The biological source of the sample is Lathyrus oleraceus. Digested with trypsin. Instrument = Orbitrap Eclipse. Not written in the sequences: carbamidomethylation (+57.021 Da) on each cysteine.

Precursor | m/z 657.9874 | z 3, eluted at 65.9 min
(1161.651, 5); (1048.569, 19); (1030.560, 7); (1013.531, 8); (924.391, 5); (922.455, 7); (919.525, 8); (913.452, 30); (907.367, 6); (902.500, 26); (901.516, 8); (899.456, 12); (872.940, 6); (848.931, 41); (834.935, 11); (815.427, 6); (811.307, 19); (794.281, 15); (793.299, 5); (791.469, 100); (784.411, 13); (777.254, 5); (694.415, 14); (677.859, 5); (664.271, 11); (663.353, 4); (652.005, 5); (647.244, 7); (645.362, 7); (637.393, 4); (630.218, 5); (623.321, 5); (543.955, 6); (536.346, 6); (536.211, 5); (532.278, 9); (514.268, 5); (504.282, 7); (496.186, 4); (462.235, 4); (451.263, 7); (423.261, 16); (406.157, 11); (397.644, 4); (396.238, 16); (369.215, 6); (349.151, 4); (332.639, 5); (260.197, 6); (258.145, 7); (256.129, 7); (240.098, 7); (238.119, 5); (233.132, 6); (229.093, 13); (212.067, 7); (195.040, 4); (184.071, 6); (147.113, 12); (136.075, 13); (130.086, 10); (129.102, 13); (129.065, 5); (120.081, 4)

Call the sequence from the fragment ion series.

The neutral mass is 1970.940 Da for the 3+ precursor at m/z 657.9874.

Reading the y ions from the C-terminus, with water plus a proton (19.018) as the start:
y1 147.113: +128.095 = K
y2 260.197: +113.084 = L/I
y3 423.261: +163.064 = Y
y4 536.346: +113.085 = L/I
y5 637.393: +101.047 = T
y6 694.415: +57.022 = G
y7 791.469: +97.054 = P
y8 919.525: +128.056 = Q
y9 1048.569: +129.044 = E
y10 1161.651: +113.082 = L/I
How far from the last y ion to MH+? 810.30 = an open gap

b ions, from the N-terminus, starting at a proton (1.007):
b2 229.093: +228.086 = tentatively M + P, or N + N, order unknown
b(n) 536.211: +307.118 = tentatively C(+57.02) + F, order unknown
b(n) 664.271: +128.060 = Q
b(n) 811.307: +147.036 = M(+15.99)
b(n) 924.391: +113.084 = L/I

These steps get as far as {228.086}{307.118}QM[+15.9949]LEQPGTLYLK, leaving the gaps open. L stands for leucine or isoleucine, which have the same mass.

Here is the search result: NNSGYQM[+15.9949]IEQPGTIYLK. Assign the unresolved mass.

228.086: NN, 228.086 by calculation
307.118: SGY, 307.117 by calculation
Peptide mass: 1970.941 Da (calculated).

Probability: 99%
Assignments: 791.469 -> y7, 902.500 -> y8-NH3, 1048.569 -> y9, 811.307 -> b7, 396.238 -> y7^2, 423.261 -> y3, 794.281 -> b7-NH3, 694.415 -> y6, 129.102 -> y1-H2O, 136.075 -> Y immonium, 229.093 -> b2, 147.113 -> y1, 664.271 -> b6, 130.086 -> y1-NH3, 532.278 -> internal PGTIY, 901.516 -> y8-H2O, 919.525 -> y8, 212.067 -> b2-NH3, 1030.560 -> y9-H2O, 645.362 -> internal PGTIYL, 647.244 -> b6-NH3, 451.263 -> y8-H2O^2, 256.129 -> internal PGT, 907.367 -> b8-NH3, 536.346 -> y4, 260.197 -> y2, 369.215 -> internal PGTI, 1161.651 -> y10, 536.211 -> b5, 793.299 -> b7-H2O, 238.119 -> internal PGT-H2O, 924.391 -> b8, 349.151 -> internal GYQ, 637.393 -> y5, 496.186 -> internal GYQM[+15.9949]